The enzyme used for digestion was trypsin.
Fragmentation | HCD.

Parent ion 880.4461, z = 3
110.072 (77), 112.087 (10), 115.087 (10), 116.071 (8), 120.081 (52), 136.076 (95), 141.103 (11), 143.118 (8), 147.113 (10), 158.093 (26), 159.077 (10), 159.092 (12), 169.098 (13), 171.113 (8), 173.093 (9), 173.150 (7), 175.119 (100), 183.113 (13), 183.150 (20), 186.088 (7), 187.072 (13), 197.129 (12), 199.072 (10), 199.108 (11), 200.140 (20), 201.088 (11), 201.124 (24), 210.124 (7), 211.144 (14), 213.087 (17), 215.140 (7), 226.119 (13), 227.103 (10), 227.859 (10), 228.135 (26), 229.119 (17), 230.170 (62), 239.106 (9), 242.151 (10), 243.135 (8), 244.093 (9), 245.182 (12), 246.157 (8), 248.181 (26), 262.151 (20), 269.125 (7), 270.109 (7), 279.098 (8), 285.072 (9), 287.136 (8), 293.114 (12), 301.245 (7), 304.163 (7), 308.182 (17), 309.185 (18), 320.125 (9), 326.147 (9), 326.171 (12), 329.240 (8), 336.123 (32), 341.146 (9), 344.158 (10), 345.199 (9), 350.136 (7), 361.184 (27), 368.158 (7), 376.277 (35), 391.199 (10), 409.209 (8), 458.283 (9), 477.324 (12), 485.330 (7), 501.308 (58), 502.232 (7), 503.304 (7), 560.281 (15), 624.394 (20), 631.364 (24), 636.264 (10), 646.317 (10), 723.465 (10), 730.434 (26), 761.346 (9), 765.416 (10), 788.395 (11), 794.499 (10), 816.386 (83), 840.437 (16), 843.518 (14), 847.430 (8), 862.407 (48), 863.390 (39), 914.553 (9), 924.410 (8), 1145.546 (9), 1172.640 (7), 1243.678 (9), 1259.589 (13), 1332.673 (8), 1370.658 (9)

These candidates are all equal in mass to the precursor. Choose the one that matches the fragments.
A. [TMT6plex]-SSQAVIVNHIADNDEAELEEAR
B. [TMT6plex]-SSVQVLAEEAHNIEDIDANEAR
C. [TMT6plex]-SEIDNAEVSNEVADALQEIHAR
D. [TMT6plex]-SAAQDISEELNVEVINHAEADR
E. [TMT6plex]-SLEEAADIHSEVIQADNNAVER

Answer: B
Match counts for b and y ions: 6 for A, 14 for B, 3 for C, 2 for D and 2 for E.

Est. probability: 99%
Annotated peaks: y1 +R = 175.119, y2 +A = 246.157, y5 +ANE = 560.281, y7 +ID = 788.395, y10 +IED = 1145.546, y11 +N = 1259.589, y15^2 = 863.390, b3 +[TMT6plex]-SSV = 503.304, b4 +Q = 631.364, b5 +V = 730.434, b6 +L = 843.518, b7 +A = 914.553, b9 +EE = 1172.640, b10 +A = 1243.678, y1-NH3 = 158.093, immonium H = 110.072, immonium R-NH3 = 112.087, whole tag = 230.170